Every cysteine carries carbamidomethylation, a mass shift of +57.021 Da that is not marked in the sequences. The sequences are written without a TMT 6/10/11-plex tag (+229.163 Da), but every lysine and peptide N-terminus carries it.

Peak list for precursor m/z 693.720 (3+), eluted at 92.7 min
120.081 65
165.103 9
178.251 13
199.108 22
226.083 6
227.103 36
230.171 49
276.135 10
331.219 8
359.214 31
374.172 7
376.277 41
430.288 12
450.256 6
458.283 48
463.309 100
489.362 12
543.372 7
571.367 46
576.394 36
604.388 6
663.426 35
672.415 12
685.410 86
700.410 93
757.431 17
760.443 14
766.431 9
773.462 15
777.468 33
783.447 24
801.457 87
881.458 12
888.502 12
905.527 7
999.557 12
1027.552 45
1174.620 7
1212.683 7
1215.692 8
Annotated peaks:
120.08	Imm-F
199.11	TP internal
227.10	PE internal
230.17	tag ion
276.14	FQ internal
331.22	a1
359.21	b1
374.17	PEF internal
376.28	y1
430.29	a2
458.28	b2
463.31	y2
543.37	a3
571.37	b3
576.39	y3
663.43	y4
672.42	a4
700.41	b4
760.44	y5-NH3
773.46	a5
777.47	y5
783.45	b5-H2O
801.46	b5
888.50	y6-NH3
905.53	y6
999.56	a7
1027.55	b7
1174.62	b8
Putative peptide: EVLETPEFQNSLSK (confidence 0.99)
Modifications: only the fixed ones
Protein: Cell divisionFtsK/SpoIIIE (Dhaf_3131, B8G093)
Protein positions: 413-426
Measured neutral mass: 2078.138 Da

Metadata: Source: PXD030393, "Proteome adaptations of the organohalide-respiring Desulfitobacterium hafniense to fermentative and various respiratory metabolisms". The sample is from Desulfitobacterium hafniense DCB-2. The enzyme used for digestion was trypsin. Spectra from Orbitrap Fusion Lumos, fragmentation method HCD.